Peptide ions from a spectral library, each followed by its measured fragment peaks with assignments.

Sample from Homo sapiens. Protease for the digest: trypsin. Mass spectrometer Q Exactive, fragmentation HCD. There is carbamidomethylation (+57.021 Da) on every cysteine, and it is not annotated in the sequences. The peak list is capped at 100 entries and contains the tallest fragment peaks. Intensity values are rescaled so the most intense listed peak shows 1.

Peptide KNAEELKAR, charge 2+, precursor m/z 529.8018
101.108[0.08] [a1]
102.055[0.01] [imm(E)]
103.387[0.03]
110.071[0.03]
129.102[0.81]
130.086[0.02]
141.242[0.01]
147.113[0.05]
151.086[0.01]
155.118[0.01]
157.688[0.01]
158.092[0.02] [y1-NH3]
171.113[0.01]
175.119[0.19] [y1]
184.108[0.02]
186.087[0.02] [int. NA]
198.124[0.02]
208.108[0.05]
208.462[0.06]
208.473[0.01]
209.091[0.06]
226.119[0.10] [b2-NH3]
228.172[0.01]
243.145[0.02] [b2]
246.156[0.06] [y2]
246.181[0.05]
252.678[0.01]
271.177[0.01]
276.888[0.01]
280.536[0.01]
284.197[0.09]
288.202[0.01]
296.172[0.01] [b3-H2O]
297.155[0.02] [b3-NH3]
303.880[0.04]
314.182[0.02] [b3]
322.063[0.01]
374.251[0.07] [y3]
408.732[0.02] [y7++]
426.196[0.01] [b4-NH3]
443.220[0.01] [b4]
457.241[0.01] [y8-NH3++]
465.753[0.16] [y8++]
487.334[0.14] [y4]
512.282[0.02]
512.355[0.06]
512.775[0.06]
520.796[0.03] [parent-H2O++]
521.287[0.40] [parent-NH3++]
541.336[0.01]
616.377[0.19] [y5]
681.351[0.01]
745.419[0.27] [y6]
799.429[0.02] [y7-NH3]
816.455[0.63] [y7]
879.764[0.02]
902.469[0.02]
913.473[0.17] [y8-NH3]
930.498[1.00] [y8]
940.480[0.02]
941.468[0.22]
Match confidence: 99%

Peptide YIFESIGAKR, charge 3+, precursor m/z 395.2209
102.055[0.05] [imm(E)]
103.055[0.02]
110.071[0.02]
119.049[0.06]
120.081[0.62] [imm(F)]
129.102[0.10]
130.086[0.03]
136.076[1.00] [imm(Y)]
147.044[0.02]
147.113[0.04]
173.128[0.06] [int. SI-CO]
175.119[0.17] [y1]
186.091[0.05]
197.129[0.02]
199.071[0.01]
201.123[0.02] [int. SI]
207.812[0.02]
216.140[0.02] [y4++]
233.165[0.09] [int. IF-CO]
249.123[0.33] [int. FE-CO]
249.160[0.47] [a2]
261.160[0.04] [int. IF]
272.682[0.02] [y5++]
274.187[0.04]
277.118[0.19] [int. FE]
277.154[0.04] [b2]
286.187[0.01] [y2-NH3]
303.214[0.04] [y2]
303.880[0.02]
316.198[0.08] [y6++]
346.140[0.07] [int. FES-H2O]
364.150[0.08] [int. FES]
371.714[0.10] [y7-H2O++]
374.251[0.04] [y3]
380.719[0.06] [y7++]
414.244[0.03] [y4-NH3]
431.272[0.43] [y4]
436.243[0.02]
445.248[0.02] [y8-H2O++]
454.252[0.16] [y8++]
510.797[0.01] [y9++]
511.300[0.02] [y9++ 13C]
535.299[0.02]
544.356[0.14] [y5]
613.379[0.02] [y6-H2O]
614.361[0.03] [y6-NH3]
631.387[0.73] [y6]
742.419[0.05] [y7-H2O]
760.429[0.29] [y7]
784.497[0.02]
796.411[0.02]
907.498[0.07] [y8]
Match confidence: 99%

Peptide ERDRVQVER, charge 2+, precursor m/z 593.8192
109.790[0.01]
112.087[0.02] [imm(R-NH3)]
112.792[0.01]
114.869[0.01]
129.102[0.08]
130.086[0.02]
135.302[0.01]
139.095[0.01]
145.327[0.01]
147.112[0.07]
157.108[0.03] [y1-H2O]
158.092[0.01] [y1-NH3]
174.351[0.01]
175.119[0.40] [y1]
180.112[0.03]
190.698[0.01]
194.298[0.01]
208.677[0.02]
208.687[0.02]
217.378[0.01]
218.101[0.01]
265.193[0.02]
269.124[0.03] [b2-NH3]
278.152[0.02]
286.150[0.02] [b2]
303.176[0.03]
303.885[0.02]
321.191[0.02]
355.068[0.03]
364.488[0.01]
394.866[0.02]
401.178[0.09] [b3]
451.244[0.03] [y7++]
482.740[0.02]
506.758[0.06] [b8++]
515.291[0.07]
515.764[0.08]
520.288[0.09] [y8-H2O++]
524.985[0.01]
529.294[0.03] [y8++]
529.795[0.03] [y8++ 13C]
532.251[0.09]
554.795[0.02]
555.291[0.02]
563.329[0.09]
563.795[0.14]
567.788[0.01]
572.331[0.02]
572.804[0.15]
575.246[0.02]
575.806[0.14]
576.302[0.24]
576.790[0.11]
584.338[0.05]
584.811[1.00] [parent-H2O++]
630.353[0.02] [y5]
780.388[0.02]
786.455[0.03] [y6]
843.405[0.01]
883.475[0.02] [b7]
884.448[0.02] [y7-NH3]
901.471[0.02] [y7]
909.426[0.02]
969.535[0.06]
979.469[0.02]
994.501[0.03] [b8-H2O]
995.490[0.03] [b8-NH3]
1011.558[0.06]
1012.510[0.08] [b8]
Match confidence: 98%